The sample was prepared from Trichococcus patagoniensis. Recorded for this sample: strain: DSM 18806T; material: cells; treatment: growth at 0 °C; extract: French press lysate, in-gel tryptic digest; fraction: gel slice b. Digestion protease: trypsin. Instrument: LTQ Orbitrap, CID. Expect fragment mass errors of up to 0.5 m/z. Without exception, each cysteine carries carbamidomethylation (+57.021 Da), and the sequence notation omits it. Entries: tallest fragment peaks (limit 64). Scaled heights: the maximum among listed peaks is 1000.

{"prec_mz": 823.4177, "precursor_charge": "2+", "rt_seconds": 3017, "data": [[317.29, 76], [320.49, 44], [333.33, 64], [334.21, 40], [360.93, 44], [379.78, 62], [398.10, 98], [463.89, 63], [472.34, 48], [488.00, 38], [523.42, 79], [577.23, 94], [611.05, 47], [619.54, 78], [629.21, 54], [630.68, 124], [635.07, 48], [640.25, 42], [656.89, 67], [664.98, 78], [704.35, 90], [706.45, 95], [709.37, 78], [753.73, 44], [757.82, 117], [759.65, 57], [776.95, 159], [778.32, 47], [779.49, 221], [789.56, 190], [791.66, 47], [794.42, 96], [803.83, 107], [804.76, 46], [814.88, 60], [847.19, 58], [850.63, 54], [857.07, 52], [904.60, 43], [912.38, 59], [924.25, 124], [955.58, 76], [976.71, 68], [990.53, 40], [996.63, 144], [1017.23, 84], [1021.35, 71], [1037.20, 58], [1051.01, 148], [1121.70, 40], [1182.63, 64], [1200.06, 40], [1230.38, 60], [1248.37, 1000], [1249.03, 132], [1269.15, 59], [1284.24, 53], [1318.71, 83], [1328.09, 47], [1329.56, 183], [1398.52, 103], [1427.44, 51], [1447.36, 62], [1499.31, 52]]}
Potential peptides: {"M[+15.9949]SYPNLFSIISETK": "99%"}
Monoisotopic mass: 1644.8069 Da; Precursor mass error: +8.5 ppm; Matched intensity: 29%; Bonds covered: 6 of 13; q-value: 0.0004; From protein: ATP synthase subunit alpha (atpA, A0A2T5IN56); Organism: Trichococcus patagoniensis; Order taken from the database: M1-S2, P4-L6, F7-I9, S11-E12, T13-K14
Annotated peaks:
m/z 577.23: y5
m/z 924.25: y8
m/z 1248.37: y11
m/z 706.45: y12++
m/z 398.10: b3
m/z 1182.63: b10
m/z 1398.52: b12
m/z 704.35: b6-H2O